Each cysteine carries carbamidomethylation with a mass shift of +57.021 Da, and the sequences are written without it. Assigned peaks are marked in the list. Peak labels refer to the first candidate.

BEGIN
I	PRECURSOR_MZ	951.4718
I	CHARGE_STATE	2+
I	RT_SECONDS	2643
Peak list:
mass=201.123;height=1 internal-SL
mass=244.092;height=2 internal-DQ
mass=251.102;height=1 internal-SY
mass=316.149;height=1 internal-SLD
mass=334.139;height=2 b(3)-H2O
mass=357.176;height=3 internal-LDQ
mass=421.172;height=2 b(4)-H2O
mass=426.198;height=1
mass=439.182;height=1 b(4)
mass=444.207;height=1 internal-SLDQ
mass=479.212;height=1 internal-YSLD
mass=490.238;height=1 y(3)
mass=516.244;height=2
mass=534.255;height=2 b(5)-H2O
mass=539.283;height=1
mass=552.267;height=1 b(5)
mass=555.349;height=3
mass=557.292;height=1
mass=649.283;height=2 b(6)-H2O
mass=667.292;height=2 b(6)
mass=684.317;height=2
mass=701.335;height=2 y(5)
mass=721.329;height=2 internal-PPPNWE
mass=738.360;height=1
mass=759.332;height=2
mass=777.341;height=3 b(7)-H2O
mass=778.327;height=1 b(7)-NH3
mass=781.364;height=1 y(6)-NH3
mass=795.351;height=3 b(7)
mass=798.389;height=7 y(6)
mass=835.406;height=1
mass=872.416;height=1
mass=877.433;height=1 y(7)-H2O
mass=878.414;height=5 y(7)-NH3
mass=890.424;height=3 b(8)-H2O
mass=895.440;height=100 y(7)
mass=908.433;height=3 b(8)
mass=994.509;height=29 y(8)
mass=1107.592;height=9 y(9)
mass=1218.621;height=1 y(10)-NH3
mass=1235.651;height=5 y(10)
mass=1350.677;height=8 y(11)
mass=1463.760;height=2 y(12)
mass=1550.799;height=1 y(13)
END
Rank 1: TSYSLDQIVPPPNWER
Assignment confidence: 99%
Mods: none; Monoisotopic mass: 1900.9319 Da; Protein match: Phospholipid-transporting ATPase accessory subunit CDC50 (CDC50, G0SDN0); Protein's organism: Chaetomium thermophilum; Neutral mass: 1900.929 Da; Residues whose order the peaks leave open: T1-Y3, P12-N13, W14-R16

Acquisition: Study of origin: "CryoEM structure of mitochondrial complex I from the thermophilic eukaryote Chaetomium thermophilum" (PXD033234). The sample derives from Thermochaetoides thermophila. Mitochondrial complex I was purified from the thermophilic fungus Chaetomium thermophilum for a cryo-EM structure study. A single proteomic run checks the protein composition of the purified complex. The sample: material: purified mitochondrial complex I. The digestion used trypsin. The fragmentation method was HCD, and the measurements were made on Orbitrap Fusion Lumos.